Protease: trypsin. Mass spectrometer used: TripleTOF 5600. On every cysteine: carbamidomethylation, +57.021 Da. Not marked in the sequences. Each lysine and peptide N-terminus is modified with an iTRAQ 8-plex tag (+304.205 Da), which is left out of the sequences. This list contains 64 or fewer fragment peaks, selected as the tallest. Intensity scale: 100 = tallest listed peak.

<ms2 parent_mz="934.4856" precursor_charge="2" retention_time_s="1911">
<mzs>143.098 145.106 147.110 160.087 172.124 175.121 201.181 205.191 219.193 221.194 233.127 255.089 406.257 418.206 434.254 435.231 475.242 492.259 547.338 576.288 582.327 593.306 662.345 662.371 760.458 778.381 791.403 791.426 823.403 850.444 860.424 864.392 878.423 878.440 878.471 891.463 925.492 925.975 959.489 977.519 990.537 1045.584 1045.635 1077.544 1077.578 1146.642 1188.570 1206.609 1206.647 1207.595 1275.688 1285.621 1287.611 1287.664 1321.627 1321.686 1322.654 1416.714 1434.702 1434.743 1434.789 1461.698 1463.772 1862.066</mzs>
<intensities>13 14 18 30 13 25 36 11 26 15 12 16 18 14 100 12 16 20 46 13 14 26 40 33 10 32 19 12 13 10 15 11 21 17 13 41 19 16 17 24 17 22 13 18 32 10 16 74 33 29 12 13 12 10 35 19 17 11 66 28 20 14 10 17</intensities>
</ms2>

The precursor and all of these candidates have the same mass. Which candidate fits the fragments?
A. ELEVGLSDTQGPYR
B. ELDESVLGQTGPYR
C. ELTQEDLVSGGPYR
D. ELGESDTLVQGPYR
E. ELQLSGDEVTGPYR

B, peptide ELDESVLGQTGPYR. How many b and y ions match? 7 for A, 18 for B, 7 for C, 7 for D and 9 for E.

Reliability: 99%
What each peak is: 175.12 y1; 435.23 y3; 492.26 y4; 593.31 y5; 778.38 y7; 891.46 y8; 990.54 y9; 1077.58 y10; 1206.61 y11; 1321.63 y12; 1434.70 y13; 434.25 b1; 547.34 b2; 662.37 b3; 791.40 b4; 878.44 b5; 977.52 b6; 1275.69 b9; 418.21 y3-NH3; 576.29 y5-NH3; 860.42 b5-H2O; 959.49 b6-H2O; 1416.71 b11-NH3; 406.26 a1; 850.44 a5; 925.49 precursor-H2O++; 925.98 precursor-NH3++